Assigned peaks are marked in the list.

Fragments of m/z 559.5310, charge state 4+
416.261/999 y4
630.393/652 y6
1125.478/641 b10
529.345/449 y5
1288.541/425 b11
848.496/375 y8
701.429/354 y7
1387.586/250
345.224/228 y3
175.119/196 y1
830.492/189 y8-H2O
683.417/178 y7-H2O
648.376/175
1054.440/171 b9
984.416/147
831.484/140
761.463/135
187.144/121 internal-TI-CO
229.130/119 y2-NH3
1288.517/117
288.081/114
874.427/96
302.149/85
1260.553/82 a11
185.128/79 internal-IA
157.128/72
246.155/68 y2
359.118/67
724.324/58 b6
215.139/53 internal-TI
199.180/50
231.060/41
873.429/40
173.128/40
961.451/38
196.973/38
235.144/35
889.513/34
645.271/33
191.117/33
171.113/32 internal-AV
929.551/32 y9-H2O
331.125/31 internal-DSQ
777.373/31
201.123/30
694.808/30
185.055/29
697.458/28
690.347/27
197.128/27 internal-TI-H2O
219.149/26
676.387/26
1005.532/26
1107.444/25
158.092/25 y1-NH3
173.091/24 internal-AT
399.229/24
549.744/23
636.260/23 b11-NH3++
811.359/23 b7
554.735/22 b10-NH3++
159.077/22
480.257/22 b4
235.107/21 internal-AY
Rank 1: KVDHEDSQDAYVFATIAVAR
Confidence: almost certain
Runners-up: none found
Formula: C98H151N27O33
Monoisotopic mass: 2234.0968 Da
Intensity explained: 73%
Taxon: Sordaria macrospora
Precursor neutral mass: 2234.095 Da
Residues the ladder does not order: K1-H4, E5-D6, Q8-D9
Looks chimeric with: DDGALGM[+15.9949]ALLK [z=2] - 231.060 [b2], 288.081 [b3], 359.118 [b4], 648.376 [y6], 889.513 [y9]

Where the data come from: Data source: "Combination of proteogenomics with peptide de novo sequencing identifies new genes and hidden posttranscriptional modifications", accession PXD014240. Taxon: Sordaria macrospora. Sample conditions: strain: R19027 (wild type); genotype: wild type; genome: PRJNA391581; material: mycelium; time: 7 days; medium: BMM liquid medium; method: trypsin digestion, pH 8. Proteins were digested with trypsin.